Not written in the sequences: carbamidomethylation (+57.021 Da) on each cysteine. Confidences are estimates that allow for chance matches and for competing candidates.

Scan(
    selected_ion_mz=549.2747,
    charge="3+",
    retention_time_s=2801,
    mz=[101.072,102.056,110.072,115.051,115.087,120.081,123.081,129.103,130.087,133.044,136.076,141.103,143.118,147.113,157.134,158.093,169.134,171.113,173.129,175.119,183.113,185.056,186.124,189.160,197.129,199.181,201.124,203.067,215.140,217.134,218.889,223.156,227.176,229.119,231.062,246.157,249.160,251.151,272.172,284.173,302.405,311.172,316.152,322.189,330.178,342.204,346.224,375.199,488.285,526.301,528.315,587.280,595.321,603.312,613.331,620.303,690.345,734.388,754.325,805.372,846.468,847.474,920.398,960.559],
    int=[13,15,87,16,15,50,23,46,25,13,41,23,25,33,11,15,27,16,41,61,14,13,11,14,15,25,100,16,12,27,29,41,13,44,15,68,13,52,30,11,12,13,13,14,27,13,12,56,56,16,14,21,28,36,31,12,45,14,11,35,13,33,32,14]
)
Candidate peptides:
1) K[GG]SPVSLDDSDIEAR (high)
PTMs: a diglycine remnant of ubiquitin on K1
Elemental formula: C67H112N20O28
Theoretical neutral mass: 1644.7955 Da
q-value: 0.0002
Observed mass: 1644.802 Da
Interpreted peaks: 175.12 -> y1, 246.16 -> y2, 375.20 -> y3, 488.29 -> y4, 603.31 -> y5, 690.35 -> y6, 805.37 -> y7, 920.40 -> y8, 330.18 -> b2, 526.30 -> b4, 613.33 -> b5, 158.09 -> y1-NH3, 595.32 -> b5-H2O, 316.15 -> internal SLD, 102.06 -> immonium E

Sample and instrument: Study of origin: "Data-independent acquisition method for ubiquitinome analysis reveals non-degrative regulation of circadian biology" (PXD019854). Sample from Homo sapiens. Experimental condition: strain: U2OS; material: cells; treatment: MG132 (proteasome inhibitor); dose: 10 µM; time: 4 h; medium: DMEM with 10% fetal bovine serum; extract: diGly (K-ε-GG) antibody enrichment; fraction: pool P1. The digestion used trypsin. The measurements used Q Exactive as the mass spectrometer and HCD for fragmentation.